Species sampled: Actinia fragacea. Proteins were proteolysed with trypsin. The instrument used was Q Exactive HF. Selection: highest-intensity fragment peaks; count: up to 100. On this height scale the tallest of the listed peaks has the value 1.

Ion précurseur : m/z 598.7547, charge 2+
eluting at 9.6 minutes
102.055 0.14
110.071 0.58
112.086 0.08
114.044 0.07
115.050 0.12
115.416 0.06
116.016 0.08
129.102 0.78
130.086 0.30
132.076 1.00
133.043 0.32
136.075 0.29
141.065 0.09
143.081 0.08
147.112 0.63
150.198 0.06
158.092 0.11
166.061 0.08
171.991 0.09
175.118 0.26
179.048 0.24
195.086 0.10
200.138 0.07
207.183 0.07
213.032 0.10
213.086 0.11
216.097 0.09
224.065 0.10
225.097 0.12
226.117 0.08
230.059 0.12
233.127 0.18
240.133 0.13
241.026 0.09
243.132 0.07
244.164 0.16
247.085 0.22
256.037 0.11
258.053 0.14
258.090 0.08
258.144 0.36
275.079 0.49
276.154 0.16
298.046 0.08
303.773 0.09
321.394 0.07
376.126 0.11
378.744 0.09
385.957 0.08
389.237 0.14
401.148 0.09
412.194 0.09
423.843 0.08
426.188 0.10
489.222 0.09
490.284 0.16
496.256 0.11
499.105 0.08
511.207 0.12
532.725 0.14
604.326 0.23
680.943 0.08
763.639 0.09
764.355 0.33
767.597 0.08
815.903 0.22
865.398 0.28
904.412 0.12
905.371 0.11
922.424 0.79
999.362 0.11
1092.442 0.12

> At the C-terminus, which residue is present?
Lysine (K).

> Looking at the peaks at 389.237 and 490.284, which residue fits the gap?
Delta = 101.047; match: threonine (T) (residue mass 101.048).

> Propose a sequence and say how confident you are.
NC(cam)GTC(cam)NTLEK (confidence 0.99)

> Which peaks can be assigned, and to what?
mz,ion
102.055,E immonium
129.102,y1-H2O
130.086,y1-NH3
133.043,C(cam) immonium
147.112,y1
247.085,a2
258.053,b2-NH3
258.144,y2-H2O
275.079,b2
276.154,y2
376.126,internal TC(cam)N
389.237,y3
490.284,y4
532.725,y9-H2O²⁺
604.326,y5
764.355,y6
865.398,y7
904.412,y8-H2O
922.424,y8

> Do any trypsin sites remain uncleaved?
There are none.

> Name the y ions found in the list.
y1, y2, y3, y4, y5, y6, y7 and y8.